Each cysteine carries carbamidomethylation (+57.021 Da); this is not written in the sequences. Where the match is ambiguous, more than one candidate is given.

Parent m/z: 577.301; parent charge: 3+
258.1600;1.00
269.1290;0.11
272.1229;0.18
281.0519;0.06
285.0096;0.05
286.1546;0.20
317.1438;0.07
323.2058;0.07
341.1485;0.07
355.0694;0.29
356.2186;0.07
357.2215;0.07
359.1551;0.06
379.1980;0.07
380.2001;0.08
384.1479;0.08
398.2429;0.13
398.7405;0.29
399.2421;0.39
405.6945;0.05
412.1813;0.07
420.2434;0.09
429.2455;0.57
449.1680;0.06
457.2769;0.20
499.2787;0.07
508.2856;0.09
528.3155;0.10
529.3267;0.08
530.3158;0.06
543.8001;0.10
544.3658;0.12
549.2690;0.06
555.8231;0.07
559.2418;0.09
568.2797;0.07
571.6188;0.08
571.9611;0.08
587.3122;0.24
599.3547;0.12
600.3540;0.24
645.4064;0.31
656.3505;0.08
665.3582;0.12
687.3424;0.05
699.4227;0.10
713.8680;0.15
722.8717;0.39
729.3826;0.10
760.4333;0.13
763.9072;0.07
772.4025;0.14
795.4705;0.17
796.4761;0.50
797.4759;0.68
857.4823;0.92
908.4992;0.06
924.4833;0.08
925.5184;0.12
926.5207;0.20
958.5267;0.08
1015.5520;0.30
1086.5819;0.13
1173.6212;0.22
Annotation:
m/z 258.1600: a2+
m/z 857.4823: y8+
m/z 429.2455: y8++
m/z 722.8717: y15++
m/z 645.4064: y6+
m/z 1015.5520: y10+
m/z 587.3122: y12++
m/z 1173.6212: y12+
m/z 286.1546: b2+
m/z 272.1229: internal-VDG
m/z 713.8680: y15-H2O++
m/z 772.4025: y16++
m/z 760.4333: y7+
m/z 1086.5819: y11+
m/z 544.3658: y5+
m/z 665.3582: y14++
m/z 543.8001: y11++
m/z 420.2434: y8-H2O++
m/z 508.2856: y10++
m/z 571.6188: p-NH3+++
m/z 958.5267: y9+
m/z 656.3505: y14-H2O++
m/z 317.1438: internal-SAGT
m/z 763.9072: y16-NH3++
m/z 323.2058: y6++
m/z 499.2787: y10-H2O++
m/z 359.1551: internal-DGVS
Match: WVDGVSAGTPDTGALRK
Posterior probability: 0.99
Formula: C75H120N22O25; Calculated monoisotopic mass: 1728.8795 Da; Bonds covered: 11 of 16; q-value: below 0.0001; Observed mass: 1728.881 Da
Apparently also in the isolation window: LLEPVAAPAAAK (2+, m/z 575.84): b3+ 356.2186, y5+ 457.2769, y6+ 528.3155, y7+ 599.3547, y9+ 795.4705

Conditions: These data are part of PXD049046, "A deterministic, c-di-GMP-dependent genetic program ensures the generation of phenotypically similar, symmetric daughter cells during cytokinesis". Organism(s): Myxococcus xanthus. The sample: material: cells; treatment: biotin 100 µM and cephalexin 35 µg/ml; time: 4 h; medium: 1% CTT liquid medium; extract: streptavidin enrichment of biotinylated proteins, on-bead tryptic digest. The proteins underwent trypsin digestion. Instrument and fragmentation method: Orbitrap Exploris 480, HCD.